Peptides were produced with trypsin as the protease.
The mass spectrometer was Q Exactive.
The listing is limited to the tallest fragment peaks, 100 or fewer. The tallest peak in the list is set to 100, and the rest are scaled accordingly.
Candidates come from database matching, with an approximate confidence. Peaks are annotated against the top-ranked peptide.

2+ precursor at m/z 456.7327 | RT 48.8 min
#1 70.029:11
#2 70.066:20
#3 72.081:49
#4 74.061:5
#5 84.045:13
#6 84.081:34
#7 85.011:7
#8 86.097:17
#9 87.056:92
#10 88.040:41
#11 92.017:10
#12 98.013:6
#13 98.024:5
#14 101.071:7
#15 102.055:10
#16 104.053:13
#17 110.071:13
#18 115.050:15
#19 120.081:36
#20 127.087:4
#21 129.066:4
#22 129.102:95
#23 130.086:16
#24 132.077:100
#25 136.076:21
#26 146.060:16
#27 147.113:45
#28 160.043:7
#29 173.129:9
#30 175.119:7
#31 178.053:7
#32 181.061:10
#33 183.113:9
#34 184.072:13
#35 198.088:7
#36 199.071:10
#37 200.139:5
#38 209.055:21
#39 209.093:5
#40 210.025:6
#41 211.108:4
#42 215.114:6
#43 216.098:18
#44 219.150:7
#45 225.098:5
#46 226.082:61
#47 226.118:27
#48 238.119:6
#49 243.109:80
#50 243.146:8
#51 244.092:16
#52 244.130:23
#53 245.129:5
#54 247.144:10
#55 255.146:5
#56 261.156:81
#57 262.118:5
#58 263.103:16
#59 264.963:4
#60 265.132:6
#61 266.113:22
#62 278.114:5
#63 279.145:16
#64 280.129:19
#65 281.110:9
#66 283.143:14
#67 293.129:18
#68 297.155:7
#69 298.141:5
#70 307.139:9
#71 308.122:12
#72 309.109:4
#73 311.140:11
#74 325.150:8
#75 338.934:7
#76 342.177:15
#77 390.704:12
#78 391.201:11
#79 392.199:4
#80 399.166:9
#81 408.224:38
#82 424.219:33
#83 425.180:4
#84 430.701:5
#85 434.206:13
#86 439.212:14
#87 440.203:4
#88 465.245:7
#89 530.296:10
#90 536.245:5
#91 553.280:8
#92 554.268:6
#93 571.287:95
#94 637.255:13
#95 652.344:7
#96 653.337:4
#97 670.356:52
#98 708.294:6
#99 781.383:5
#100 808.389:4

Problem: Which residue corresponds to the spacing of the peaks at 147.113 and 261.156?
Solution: Spacing 114.043 -> asparagine (N), residue mass 114.043.

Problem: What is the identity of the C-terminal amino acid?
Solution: Lysine, K.

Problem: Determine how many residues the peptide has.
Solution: It has 7 residues.

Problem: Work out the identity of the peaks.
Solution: y1+ +K 147.113, y2+ +N 261.156, y3+ +Y 424.219, y4+ +F 571.287, y5+ +V 670.356, b2+ +NQ 243.109, b3+ +V 342.177, y1-H2O+ 129.102, y1-NH3+ 130.086, y2-H2O+ 243.146, y2-NH3+ 244.130, y4-H2O+ 553.280, y6-NH3+ 781.383, y6-NH3++ 391.201, b2-H2O+ 225.098, b2-NH3+ 226.082, b3-NH3+ 325.150, a1+ 87.056, a2+ 215.114, VF-CO internal 219.150, VF internal 247.144, YN internal 278.114, FY-CO internal 283.143, FY internal 311.140, FYN internal 425.180, V immonium 72.081, Q-NH3 immonium 84.045, K-NH3 immonium 84.081, Q immonium 101.071, F immonium 120.081, Y immonium 136.076

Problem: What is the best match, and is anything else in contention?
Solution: NQVFYNK 99%

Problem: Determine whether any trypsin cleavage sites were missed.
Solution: No missed sites.

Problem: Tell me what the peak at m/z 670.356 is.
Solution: You are looking at y5+ at m/z 670.356, which corresponds to the last 5 residues (VFYNK), charge 1+.